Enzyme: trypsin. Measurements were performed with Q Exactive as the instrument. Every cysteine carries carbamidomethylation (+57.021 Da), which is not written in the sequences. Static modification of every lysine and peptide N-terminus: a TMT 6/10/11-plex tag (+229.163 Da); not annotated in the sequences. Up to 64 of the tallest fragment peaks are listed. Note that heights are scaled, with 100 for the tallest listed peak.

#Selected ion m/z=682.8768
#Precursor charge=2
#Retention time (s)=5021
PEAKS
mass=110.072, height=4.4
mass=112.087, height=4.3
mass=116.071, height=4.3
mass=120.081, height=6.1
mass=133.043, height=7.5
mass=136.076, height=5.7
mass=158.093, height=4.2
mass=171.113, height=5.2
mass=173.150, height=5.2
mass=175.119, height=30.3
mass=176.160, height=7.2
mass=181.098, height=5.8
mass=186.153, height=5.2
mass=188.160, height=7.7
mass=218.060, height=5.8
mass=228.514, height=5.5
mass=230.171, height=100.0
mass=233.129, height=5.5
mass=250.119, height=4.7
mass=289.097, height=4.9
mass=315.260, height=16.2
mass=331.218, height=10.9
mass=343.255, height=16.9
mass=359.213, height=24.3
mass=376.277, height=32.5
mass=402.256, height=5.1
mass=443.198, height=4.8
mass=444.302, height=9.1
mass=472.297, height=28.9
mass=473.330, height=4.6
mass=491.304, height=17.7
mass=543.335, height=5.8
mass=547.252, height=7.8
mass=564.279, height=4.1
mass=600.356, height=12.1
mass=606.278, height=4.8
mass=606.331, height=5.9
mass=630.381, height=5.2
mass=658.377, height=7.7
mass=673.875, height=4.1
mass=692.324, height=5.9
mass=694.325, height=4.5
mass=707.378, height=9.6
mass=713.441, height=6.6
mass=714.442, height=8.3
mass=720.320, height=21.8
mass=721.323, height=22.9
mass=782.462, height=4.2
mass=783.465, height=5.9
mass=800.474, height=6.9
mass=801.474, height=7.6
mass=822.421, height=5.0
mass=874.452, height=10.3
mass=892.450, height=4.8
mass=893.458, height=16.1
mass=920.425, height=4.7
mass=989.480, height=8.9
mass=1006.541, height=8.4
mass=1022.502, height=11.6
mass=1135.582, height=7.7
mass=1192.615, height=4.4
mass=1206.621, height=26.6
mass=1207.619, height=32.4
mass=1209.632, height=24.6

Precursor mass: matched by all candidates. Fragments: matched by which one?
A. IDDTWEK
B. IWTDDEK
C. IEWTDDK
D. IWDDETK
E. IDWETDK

C
Ion matches (b and y): 4 for A, 5 for B, 11 for C, 4 for D and 6 for E.

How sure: secure
Assignments:
  230.171 whole tag
  315.260 a1
  343.255 b1
  376.277 y1
  444.302 a2
  472.297 b2
  491.304 y2
  606.331 y3
  630.381 a3
  658.377 b3
  673.875 p-H2O++
  707.378 y4
  874.452 b5
  893.458 y5
  989.480 b6
  1022.502 y6